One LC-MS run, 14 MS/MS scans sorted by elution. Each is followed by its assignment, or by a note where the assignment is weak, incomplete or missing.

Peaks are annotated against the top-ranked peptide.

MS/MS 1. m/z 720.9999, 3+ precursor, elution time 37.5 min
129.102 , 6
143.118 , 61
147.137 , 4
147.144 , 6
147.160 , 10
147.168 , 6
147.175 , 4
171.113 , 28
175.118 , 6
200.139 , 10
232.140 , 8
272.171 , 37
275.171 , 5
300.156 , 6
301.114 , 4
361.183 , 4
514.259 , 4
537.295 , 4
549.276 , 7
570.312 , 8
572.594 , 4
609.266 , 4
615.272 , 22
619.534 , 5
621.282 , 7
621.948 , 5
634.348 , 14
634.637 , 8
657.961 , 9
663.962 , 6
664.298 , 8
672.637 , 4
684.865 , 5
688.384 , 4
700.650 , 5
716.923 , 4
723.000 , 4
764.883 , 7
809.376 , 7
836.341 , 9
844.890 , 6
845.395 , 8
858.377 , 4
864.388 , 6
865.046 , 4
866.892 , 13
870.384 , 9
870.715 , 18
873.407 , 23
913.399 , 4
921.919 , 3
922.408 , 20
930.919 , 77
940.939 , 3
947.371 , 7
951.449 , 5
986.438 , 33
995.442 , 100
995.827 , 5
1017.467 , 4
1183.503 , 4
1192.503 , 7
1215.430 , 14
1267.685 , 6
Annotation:
275.17  y3 +AGK
1267.69  y13
634.35  y13^2
684.87  y14^2 +T
764.88  y15^2 +C(+57.02)
844.89  y16^2 +C(+57.02)
873.41  y17^2 +G
930.92  y18^2 +N(+0.98)
995.44  y19^2 +E
663.96  y19^3
171.11  b2 +AV
300.16  b3 +E
129.10  y1-H2O
921.92  y18-H2O^2
922.41  y18-NH3^2
986.44  y19-H2O^2
870.38  b17-NH3^2
143.12  a2
664.30  y19^3 iso1
845.40  y16^2 iso1
Potential peptides:
1) AVEN(+0.98)GC(+57.02)C(+57.02)TPKEGRGAPAEAGK selected as M+1 | fairly high, 90%

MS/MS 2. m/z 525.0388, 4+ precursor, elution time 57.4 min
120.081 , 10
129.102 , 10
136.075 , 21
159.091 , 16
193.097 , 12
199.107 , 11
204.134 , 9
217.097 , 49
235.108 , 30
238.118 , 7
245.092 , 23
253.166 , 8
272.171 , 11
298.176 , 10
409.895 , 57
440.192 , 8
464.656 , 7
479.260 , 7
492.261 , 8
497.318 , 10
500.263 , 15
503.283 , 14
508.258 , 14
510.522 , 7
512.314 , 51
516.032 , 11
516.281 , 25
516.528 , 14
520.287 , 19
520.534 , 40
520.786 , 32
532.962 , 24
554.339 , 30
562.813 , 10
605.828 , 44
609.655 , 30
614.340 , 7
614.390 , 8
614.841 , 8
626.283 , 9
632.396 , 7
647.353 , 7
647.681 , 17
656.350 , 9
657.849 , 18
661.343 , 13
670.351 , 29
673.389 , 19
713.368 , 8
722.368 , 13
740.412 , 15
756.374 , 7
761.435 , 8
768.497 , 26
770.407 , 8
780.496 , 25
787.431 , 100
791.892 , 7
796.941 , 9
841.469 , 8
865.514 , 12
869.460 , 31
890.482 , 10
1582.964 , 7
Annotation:
272.17  y2 +PR
500.26  y4 +PM
614.34  y10^2
409.90  y10^3
609.66  y16^3
497.32  b5
554.34  b6 +G
740.41  b7 +W
869.46  b8 +E
532.96  b14^3
605.83  y10-NH3^2
670.35  y11-NH3^2
791.89  y13-NH3^2
253.17  b2-NH3
841.47  a8
520.29  prec-H2O^4
520.53  prec-NH3^4
159.09  imm W
520.79  prec-NH3^4 iso1
614.84  y10^2 iso1
Potential peptides:
1) LRGGLGWESSLRQRPMPR selected as M+1 | fairly high, 90%

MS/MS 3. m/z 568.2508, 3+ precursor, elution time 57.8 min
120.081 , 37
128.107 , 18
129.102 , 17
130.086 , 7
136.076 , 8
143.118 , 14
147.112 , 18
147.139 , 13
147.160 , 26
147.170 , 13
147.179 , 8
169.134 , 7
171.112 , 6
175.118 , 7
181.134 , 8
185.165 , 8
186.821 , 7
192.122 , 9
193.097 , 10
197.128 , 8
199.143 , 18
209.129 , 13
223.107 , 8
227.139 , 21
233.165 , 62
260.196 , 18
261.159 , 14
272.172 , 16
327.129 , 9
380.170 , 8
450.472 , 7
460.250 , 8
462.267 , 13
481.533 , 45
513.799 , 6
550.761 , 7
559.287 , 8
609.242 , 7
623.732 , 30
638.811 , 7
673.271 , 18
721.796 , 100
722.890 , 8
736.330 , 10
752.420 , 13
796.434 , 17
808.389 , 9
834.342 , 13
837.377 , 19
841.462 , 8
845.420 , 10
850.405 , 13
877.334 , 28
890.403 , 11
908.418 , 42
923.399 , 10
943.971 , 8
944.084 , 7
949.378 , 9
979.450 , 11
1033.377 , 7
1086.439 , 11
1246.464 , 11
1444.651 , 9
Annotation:
147.11  y1 +K
834.34  y8
949.38  y9 +D
1086.44  y10 +H
1246.46  y11 +C(+57.02)
623.73  y11^2
673.27  y12^2 +V
721.80  y13^2 +P
481.53  y13^3
261.16  b2 +LF
129.10  y1-H2O
130.09  y1-NH3
233.17  a2
609.24  internal PVC(+57.02)HD
120.08  imm F
Potential peptides:
1) LFPVC(+57.02)HDSDE(-18.01)SDTAK | very low, 20%
2) LFPVC(+57.02)HDSD(-18.01)ESDTAK | very low, 15%
3) LFPVC(+57.02)HDSDESD(-18.01)TAK | very low, 15%
4) LFPVC(+57.02)HDS(-18.01)DESDTAK | very low, 15%
These differ only in where the modification sits.

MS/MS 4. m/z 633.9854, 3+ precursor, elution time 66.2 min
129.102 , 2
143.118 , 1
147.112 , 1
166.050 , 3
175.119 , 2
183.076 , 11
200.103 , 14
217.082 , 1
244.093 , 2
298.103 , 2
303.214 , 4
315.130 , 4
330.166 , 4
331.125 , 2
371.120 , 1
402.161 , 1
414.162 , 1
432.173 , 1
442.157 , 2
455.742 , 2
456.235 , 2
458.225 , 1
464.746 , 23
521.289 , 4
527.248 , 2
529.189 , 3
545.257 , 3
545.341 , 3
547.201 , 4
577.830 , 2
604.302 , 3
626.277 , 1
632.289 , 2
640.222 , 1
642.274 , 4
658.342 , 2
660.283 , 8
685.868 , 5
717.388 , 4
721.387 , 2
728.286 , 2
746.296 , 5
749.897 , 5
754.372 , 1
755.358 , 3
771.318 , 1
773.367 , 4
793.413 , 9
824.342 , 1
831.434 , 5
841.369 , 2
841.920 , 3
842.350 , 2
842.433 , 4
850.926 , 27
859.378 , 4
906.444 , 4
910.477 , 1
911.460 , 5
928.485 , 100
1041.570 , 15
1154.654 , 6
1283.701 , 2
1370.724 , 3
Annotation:
175.12  y1 +R
303.21  y2 +K
545.34  y4 +LE
717.39  y6 +GD
831.43  y7 +N
928.49  y8 +P
464.75  y8^2
1041.57  y9 +L
521.29  y9^2
1154.65  y10 +L
577.83  y10^2
1283.70  y11 +E
1370.72  y12 +S
685.87  y12^2
721.39  y13^2 +A
749.90  y14^2 +G
793.41  y15^2 +S
850.93  y16^2 +D
200.10  b2 +AQ
315.13  b3 +D
402.16  b4 +S
746.30  b8
859.38  b9 +L
910.48  y8-H2O
911.46  y8-NH3
455.74  y8-H2O^2
456.24  y8-NH3^2
841.92  y16-H2O^2
906.44  y17-NH3^2
183.08  b2-NH3
298.10  b3-NH3
442.16  b5-NH3
728.29  b8-H2O
841.37  b9-H2O
842.35  b9-NH3
217.08  internal SE
244.09  internal QD
330.17  internal SEL
331.13  internal QDS
626.28  internal PNGDLE
Potential peptides:
1) AQDSGASELLPNGDLEKR | high, 99%

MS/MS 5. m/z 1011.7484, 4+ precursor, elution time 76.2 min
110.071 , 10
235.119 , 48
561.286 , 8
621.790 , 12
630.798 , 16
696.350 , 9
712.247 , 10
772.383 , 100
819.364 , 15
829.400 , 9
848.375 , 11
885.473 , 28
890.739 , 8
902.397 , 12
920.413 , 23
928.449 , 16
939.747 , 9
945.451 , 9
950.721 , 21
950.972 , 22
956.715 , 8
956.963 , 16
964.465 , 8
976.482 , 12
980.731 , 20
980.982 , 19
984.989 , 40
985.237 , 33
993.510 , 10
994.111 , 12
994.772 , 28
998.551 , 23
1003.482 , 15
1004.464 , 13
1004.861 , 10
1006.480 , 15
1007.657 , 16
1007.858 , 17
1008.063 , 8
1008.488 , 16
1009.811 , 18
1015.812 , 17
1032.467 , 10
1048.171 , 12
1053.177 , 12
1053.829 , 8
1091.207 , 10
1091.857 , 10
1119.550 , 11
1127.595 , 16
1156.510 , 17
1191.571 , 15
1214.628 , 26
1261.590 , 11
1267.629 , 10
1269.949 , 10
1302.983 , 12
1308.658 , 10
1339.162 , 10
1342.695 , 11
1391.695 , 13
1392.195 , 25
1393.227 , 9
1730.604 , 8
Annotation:
561.29  y5
772.38  y7 +PN
885.47  y8 +L
998.55  y9 +L
1127.60  y10 +E
1214.63  y11 +S
1342.70  y13 +GA
1392.20  y27^2
235.12  b2 +HP
819.36  b8
920.41  b9 +T
630.80  b12^2 +PKD
1015.81  b30^3
1091.21  b32^3 +LL
902.40  b9-H2O
621.79  b12-H2O^2
110.07  imm H
Potential peptides:
1) HPPVESGDTPKDPAVISK(+42.01)SPSMAQDSGASELLPNGDLEK selected as M+1 | medium, 80%
2) HPPVESGDTPK(+42.01)DPAVISKSPSMAQDSGASELLPNGDLEK selected as M+1 | very low, 5%
These differ only in where the modification sits.

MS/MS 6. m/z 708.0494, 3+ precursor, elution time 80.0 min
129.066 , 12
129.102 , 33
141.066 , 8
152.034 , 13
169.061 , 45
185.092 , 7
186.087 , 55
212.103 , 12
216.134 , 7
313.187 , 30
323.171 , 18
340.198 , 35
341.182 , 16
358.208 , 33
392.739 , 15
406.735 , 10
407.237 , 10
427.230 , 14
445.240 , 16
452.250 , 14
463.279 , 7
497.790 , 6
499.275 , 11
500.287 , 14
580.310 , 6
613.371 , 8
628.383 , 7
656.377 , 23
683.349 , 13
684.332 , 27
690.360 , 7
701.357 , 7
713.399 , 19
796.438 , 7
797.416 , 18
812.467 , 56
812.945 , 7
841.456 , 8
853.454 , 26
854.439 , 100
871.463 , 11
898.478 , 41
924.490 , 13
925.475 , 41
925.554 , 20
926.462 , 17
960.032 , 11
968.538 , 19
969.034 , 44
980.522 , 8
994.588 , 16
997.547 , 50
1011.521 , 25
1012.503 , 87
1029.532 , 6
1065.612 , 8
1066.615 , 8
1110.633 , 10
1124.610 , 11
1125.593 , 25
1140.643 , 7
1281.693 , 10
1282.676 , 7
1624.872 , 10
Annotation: no ion series assigned
Potential peptides: not identified

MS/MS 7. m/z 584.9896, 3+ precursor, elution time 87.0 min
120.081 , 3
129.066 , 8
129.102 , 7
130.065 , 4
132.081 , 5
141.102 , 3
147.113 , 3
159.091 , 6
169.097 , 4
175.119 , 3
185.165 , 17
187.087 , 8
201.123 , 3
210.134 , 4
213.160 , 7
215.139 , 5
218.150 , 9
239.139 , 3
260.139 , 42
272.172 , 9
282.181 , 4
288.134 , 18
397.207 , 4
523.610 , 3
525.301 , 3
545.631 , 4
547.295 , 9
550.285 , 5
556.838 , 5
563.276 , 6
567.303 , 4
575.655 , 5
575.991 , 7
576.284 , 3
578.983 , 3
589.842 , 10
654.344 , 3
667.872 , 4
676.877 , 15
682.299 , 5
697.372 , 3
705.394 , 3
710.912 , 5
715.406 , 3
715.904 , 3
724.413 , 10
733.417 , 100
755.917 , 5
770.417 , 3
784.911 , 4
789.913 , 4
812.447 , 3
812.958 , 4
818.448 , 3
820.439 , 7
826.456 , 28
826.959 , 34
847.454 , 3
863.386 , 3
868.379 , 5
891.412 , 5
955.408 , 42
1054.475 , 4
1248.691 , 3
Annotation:
147.11  y1 +K
218.15  y2 +A
556.84  y10^2
733.42  y13^2 +EE(-18.01)I
826.46  y14^2 +W
288.13  b2 +TW
129.10  y1-H2O
201.12  y2-NH3
724.41  y13-H2O^2
260.14  a2
578.98  prec-H2O^3
141.10  internal PA-CO
169.10  internal PA
282.18  internal IPA
397.21  internal PALD
525.30  internal PALDK
654.34  internal PALDKE
159.09  imm W
826.96  y14^2 iso1
Potential peptides:
1) TWEE(-18.01)IPALDKELKAK | very low, 20%
2) TWE(-18.01)EIPALDKELKAK | very low, 20%
These differ only in where the modification sits.

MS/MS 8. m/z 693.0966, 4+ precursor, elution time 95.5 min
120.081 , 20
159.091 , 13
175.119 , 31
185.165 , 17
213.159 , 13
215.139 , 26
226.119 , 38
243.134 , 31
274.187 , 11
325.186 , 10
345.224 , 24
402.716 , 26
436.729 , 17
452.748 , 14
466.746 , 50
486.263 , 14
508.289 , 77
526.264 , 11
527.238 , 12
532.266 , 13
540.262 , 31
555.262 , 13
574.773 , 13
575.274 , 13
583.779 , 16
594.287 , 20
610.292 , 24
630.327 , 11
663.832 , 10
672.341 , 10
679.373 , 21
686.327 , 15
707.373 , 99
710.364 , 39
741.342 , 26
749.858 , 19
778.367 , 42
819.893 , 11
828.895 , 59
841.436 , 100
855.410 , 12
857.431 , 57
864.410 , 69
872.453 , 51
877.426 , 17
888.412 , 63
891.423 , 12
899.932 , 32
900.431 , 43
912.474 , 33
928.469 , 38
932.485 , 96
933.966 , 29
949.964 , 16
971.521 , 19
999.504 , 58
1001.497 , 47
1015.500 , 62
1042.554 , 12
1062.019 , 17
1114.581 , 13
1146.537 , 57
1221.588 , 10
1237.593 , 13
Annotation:
175.12  y1 +R
555.26  y4 +AH(+57.02)D
741.34  y5 +W
888.41  y6 +F
1001.50  y7 +I
1114.58  y8 +I
663.83  y10^2 +PD
749.86  y12^2 +DG
778.37  y13^2 +G
828.90  y14^2 +T
864.41  y15^2 +A
899.93  y16^2 +A
1062.02  y19^2 +PQV
243.13  b2 +LE
872.45  b7
436.73  b7^2
971.52  b8 +V
486.26  b8^2
1042.55  b9 +A
891.42  y16-NH3^2
819.89  b16-NH3^2
932.49  b18-H2O^2
215.14  a2
325.19  internal PQV
120.08  imm F
159.09  imm W
900.43  y16^2 iso1
Potential peptides:
1) LEEKFPQVAATGDGPDIIFWAH(+57.02)DR | low, 40%
2) LEEKFPQVAATGDGPDIIFWAHD(+57.02)R | very low, 35%
These differ only in where the modification sits.

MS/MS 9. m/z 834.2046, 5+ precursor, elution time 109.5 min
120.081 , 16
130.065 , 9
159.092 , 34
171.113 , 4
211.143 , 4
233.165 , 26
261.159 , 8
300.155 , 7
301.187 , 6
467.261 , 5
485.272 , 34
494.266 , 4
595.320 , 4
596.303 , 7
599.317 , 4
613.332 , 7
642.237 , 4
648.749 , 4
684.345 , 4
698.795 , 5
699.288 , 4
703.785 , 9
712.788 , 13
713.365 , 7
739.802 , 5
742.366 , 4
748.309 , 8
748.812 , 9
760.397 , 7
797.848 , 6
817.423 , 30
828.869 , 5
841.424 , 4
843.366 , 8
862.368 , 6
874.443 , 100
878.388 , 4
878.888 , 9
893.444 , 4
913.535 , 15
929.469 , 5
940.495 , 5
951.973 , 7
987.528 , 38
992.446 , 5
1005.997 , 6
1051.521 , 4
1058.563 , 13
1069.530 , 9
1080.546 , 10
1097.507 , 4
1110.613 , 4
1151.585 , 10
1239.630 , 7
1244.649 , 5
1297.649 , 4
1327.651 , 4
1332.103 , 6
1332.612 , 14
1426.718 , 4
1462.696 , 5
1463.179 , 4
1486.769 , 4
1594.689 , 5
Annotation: no ion series assigned
Potential peptides: no peptide assigned

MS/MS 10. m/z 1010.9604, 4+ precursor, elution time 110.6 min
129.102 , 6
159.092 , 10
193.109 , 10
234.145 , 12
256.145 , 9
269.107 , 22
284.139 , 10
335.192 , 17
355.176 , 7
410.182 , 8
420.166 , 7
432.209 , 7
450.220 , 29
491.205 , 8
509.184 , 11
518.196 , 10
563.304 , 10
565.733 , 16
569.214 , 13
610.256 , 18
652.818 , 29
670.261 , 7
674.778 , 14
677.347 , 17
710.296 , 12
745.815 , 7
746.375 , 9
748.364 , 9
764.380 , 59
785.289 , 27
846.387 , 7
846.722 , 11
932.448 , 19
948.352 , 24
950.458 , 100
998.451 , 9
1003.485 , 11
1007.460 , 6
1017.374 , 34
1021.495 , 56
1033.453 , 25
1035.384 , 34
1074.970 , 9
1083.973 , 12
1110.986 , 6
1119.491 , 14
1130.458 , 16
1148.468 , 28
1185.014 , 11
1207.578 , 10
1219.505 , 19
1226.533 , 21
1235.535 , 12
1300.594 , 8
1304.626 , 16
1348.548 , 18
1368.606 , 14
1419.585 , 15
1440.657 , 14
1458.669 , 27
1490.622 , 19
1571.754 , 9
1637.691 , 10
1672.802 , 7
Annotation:
234.15  y2 +SK
335.19  y3 +T
450.22  y4 +D
563.30  y5 +I
677.35  y6 +N
764.38  y7 +S
950.46  y8 +W
1021.50  y9 +A
1207.58  y10 +W
1304.63  y11 +P
652.82  y11^2
1458.67  y13 +N(-17.03)G
1571.75  y14 +I
1672.80  y15 +T
269.11  b2 +HM
569.21  b5 +NAD
670.26  b6 +T
785.29  b7 +D
948.35  b8 +Y
1035.38  b9 +S
518.20  b9^2
1148.47  b10 +I
1219.51  b11 +A
610.26  b11^2
1348.55  b12 +E
674.78  b12^2
1419.59  b13 +A
710.30  b13^2
1490.62  b14 +A
745.82  b14^2
1637.69  b15 +F
1033.45  b19^2
1083.97  b20^2 +T
1119.49  b21^2 +A
1185.01  b22^2 +M
1235.54  b23^2 +T
129.10  y1-H2O
432.21  y4-H2O
746.38  y7-H2O
932.45  y8-H2O
1003.49  y9-H2O
1440.66  y13-H2O
1017.37  b9-H2O
1130.46  b10-H2O
565.73  b10-H2O^2
1074.97  b20-H2O^2
1110.99  b21-NH3^2
1226.53  b23-H2O^2
256.15  internal PW-CO
284.14  internal PW
355.18  internal PWA
Potential peptides:
1) HMNADTDYSIAEAAFNKGETAMTIN(-17.03)GPWAWSNIDTSK | medium, 75%

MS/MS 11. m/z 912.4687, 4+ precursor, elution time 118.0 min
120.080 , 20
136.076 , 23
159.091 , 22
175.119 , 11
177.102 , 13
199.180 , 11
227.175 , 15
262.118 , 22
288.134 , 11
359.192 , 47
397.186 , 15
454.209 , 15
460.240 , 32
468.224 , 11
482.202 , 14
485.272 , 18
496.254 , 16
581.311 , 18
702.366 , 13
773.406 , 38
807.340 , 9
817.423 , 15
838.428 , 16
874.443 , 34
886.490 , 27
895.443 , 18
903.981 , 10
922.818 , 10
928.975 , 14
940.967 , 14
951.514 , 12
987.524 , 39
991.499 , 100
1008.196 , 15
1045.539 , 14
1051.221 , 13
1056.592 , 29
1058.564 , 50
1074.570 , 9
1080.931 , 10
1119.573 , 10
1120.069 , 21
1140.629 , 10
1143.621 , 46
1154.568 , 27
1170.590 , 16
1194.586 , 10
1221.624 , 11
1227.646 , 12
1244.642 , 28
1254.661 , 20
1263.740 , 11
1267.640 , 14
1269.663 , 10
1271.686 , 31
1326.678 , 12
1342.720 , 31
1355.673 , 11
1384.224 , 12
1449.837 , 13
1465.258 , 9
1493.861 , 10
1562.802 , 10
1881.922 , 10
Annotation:
175.12  y1 +R
991.50  y8
496.25  y8^2
1154.57  y9 +Y
1267.64  y10 +L
928.98  y15^2
1120.07  y18^2 +PDK(+42.05)
1170.59  y19^2 +T
922.82  y23^3
1051.22  y27^3
262.12  b3 +FGG
1194.59  b12
177.10  a2
485.27  internal QDKL
120.08  imm F
136.08  imm Y
159.09  imm W
Potential peptides:
1) FGGYAQSGLLAEITPDK(+42.05)AFQDKLYPFTWDAVR | very low, 35%

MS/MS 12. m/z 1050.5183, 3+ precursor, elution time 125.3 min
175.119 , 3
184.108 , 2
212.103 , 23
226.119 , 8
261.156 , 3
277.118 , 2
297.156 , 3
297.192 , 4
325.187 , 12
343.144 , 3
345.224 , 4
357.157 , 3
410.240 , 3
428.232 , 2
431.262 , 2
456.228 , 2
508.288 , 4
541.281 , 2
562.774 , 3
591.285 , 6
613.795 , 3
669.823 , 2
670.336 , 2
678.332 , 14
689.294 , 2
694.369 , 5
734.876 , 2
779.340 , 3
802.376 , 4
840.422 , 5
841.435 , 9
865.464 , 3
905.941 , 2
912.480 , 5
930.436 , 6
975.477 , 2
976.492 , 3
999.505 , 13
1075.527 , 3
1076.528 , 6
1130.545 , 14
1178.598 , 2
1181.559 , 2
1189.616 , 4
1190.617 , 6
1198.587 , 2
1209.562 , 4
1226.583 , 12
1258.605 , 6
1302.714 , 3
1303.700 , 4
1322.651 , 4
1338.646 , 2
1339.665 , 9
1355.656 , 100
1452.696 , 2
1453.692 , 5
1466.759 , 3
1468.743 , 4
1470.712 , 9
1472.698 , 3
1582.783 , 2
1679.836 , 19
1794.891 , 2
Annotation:
175.12  y1 +R
345.22  y3 +AV
508.29  y4 +Y
694.37  y5 +W
841.44  y6 +F
912.48  y7 +A
999.51  y8 +S
1130.55  y9 +M
1258.61  y10 +Q
1355.66  y11 +P
678.33  y11^2
1468.74  y12 +I
734.88  y12^2
1582.78  y13 +N
1679.84  y14 +P
840.42  y14^2
905.94  y15^2 +M
802.38  b8
930.44  b9 +Q
1226.58  b12 +KGE(-18.01)
613.80  b12^2
1339.67  b13 +I
670.34  b13^2
1470.71  b14 +M
1794.89  b17 +PNI
669.82  y11-NH3^2
1209.56  b12-NH3
1322.65  b13-NH3
1452.70  b14-H2O
1453.69  b14-NH3
1198.59  a12
184.11  internal PN-CO
212.10  internal PN
226.12  internal PQ
297.16  internal KGE(-18.01)
325.19  internal PNI
343.14  internal MPN
357.16  internal PQM
410.24  internal KGE(-18.01)I
456.23  internal IMPN
Potential peptides:
1) IAATMENAQKGE(-18.01)IMPNIPQMSAFWYAVR | fairly high, 85%

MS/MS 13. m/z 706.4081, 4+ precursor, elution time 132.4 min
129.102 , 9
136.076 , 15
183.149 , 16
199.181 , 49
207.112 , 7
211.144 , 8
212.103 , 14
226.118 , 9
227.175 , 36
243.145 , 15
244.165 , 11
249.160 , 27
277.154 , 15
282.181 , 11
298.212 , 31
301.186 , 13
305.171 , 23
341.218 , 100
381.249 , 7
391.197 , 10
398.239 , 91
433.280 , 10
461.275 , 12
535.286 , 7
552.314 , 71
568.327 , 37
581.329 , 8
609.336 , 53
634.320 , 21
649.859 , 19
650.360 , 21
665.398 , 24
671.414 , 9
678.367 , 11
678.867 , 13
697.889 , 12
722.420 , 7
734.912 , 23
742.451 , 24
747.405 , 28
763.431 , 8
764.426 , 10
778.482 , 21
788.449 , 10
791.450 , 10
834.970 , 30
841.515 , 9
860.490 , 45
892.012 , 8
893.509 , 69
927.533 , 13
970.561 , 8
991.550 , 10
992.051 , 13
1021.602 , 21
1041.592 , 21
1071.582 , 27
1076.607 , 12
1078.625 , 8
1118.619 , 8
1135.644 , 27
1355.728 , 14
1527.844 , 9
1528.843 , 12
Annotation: no ion series assigned
Potential peptides: unknown

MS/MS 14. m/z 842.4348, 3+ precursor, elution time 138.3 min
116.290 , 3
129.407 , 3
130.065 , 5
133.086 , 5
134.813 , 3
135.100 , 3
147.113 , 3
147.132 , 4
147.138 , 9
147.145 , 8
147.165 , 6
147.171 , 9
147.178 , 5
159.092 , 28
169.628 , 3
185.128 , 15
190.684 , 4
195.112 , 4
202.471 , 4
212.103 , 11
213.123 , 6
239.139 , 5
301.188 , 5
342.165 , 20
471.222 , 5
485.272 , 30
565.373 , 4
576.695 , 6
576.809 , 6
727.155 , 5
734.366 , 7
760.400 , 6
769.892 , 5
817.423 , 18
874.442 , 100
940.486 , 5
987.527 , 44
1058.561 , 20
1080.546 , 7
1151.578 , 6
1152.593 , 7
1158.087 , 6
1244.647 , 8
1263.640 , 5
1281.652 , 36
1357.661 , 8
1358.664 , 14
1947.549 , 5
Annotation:
147.11  y1 +K
301.19  y3 +GP
485.27  y5 +PS
760.40  y7 +FQ
817.42  y8 +G
874.44  y9 +G
987.53  y10 +L
1058.56  y11 +A
1244.65  y12 +W
213.12  b2 +(+42.01)-AV
342.17  b3 +E
1152.59  b10
576.81  b10^2
1281.65  b11 +E
734.37  b12^2 +W
769.89  b13^2 +A
195.11  b2-H2O
1263.64  b11-H2O
185.13  a2
471.22  internal EVQN
159.09  imm W
Potential peptides:
1) (+42.01)-AVEVQNKPMIEWALGGFQPSGPK | medium, 75%

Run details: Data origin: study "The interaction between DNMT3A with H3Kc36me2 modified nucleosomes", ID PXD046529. Sample from Homo sapiens. Conditions of this sample: material: recombinant DNMT3A1 (1-427) in complex with H3Kc36me2 nucleosomes; treatment: EDC/sulfo-NHS cross-linking; extract: gel bands above DNMT3A1 1-427, tryptic digest. Digestion enzyme: trypsin. Which instrument? Orbitrap Fusion Lumos.